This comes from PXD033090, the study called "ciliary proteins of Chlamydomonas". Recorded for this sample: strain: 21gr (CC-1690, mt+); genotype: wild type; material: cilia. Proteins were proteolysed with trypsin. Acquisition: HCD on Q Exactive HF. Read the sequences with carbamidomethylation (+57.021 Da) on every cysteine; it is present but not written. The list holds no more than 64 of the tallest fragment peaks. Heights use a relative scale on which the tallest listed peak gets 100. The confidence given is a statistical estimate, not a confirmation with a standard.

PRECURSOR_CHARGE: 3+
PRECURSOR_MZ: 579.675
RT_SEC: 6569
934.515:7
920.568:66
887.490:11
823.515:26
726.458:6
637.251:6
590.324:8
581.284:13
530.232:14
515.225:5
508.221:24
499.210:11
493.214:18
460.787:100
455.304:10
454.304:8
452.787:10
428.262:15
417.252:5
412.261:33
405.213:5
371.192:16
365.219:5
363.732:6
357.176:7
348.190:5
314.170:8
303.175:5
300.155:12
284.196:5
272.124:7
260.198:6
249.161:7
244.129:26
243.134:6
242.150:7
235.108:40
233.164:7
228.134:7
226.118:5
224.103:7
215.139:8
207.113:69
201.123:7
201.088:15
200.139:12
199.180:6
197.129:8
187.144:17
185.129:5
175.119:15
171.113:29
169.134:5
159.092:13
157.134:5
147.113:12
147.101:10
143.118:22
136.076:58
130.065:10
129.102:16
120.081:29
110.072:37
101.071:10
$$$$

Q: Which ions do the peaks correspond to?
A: y1 +R at 175.119, y4 +PVG at 428.262, y7 +GIK at 726.458, y7 2+ at 363.732, y8 +P at 823.515, y8 2+ at 412.261, y9 +P at 920.568, y9 2+ at 460.787, b2 +AY at 235.108, b3 +L at 348.190, b4 +G at 405.213, a2 at 207.113, int. LG-CO at 143.118, int. VP-CO at 169.134, int. LG at 171.113, int. VP at 197.129, int. EA at 201.088, int. IE-CO at 215.139, int. IE at 243.134, int. LGI at 284.196, int. GIE at 300.155, int. IEA at 314.170, int. AVPP at 365.219, int. GIEA at 371.192, Imm-Y at 136.076

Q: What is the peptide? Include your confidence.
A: AYLGIEAVPPGIKPVGR
Chance of being right: 99%

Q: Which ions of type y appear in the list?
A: y1, y4, y7, y8 and y9.

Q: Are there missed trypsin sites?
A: No, none.